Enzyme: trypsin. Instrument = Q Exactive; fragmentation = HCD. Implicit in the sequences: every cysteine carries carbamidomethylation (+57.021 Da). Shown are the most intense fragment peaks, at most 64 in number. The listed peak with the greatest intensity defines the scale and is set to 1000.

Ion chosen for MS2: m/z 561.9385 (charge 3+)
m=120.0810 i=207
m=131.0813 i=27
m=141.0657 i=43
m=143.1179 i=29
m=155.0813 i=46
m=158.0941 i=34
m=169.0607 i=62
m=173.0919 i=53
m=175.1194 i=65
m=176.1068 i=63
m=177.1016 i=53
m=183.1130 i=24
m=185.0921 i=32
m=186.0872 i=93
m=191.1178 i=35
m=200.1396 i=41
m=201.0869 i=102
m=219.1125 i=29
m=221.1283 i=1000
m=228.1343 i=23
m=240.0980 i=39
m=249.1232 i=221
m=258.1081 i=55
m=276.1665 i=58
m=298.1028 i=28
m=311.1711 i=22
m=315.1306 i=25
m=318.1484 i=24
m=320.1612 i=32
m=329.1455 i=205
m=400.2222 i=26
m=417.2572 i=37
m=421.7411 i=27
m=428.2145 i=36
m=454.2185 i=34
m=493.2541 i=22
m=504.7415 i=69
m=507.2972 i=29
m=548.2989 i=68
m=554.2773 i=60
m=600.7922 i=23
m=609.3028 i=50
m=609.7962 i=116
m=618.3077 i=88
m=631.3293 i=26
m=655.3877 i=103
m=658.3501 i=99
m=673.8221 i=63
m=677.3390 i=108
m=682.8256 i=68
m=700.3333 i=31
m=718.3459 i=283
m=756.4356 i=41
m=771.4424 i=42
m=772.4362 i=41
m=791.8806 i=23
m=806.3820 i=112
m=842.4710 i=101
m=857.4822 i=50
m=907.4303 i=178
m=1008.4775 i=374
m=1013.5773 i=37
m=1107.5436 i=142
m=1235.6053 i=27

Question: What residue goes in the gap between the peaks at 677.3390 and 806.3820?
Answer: Between the peaks lies a gap of 129.0430, matching glutamate (E), for which the residue mass is 129.0426.

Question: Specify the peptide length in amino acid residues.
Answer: Peptide length = 14 residues.

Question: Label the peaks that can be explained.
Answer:
y1 +R	175.1194
y3 +NK	417.2572
y4 +M	548.2989
y5 +E	677.3390
y6 +E	806.3820
y7 +T	907.4303
y7(2+)	454.2185
y8 +T	1008.4775
y8(2+)	504.7415
y9 +V	1107.5436
y9(2+)	554.2773
y10 +Q	1235.6053
y10(2+)	618.3077
y11(2+) +E	682.8256
y12(2+) +A	718.3459
y13(2+) +F	791.8806
b2 +TF	249.1232
b3 +A	320.1612
y1-NH3	158.0941
y10-H2O(2+)	609.3028
y10-NH3(2+)	609.7962
y11-H2O(2+)	673.8221
a2	221.1283
AE-CO internal	173.0919
FA-CO internal	191.1178
QV-CO internal	200.1396
AE internal	201.0869
FA internal	219.1125
QV internal	228.1343
EQ-H2O internal	240.0980
EQ internal	258.1081
AEQ internal	329.1455
AEQV internal	428.2145
immonium F	120.0810

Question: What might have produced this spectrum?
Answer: TFAEQVTTEEMNKR
P(correct): 99%
Next best: none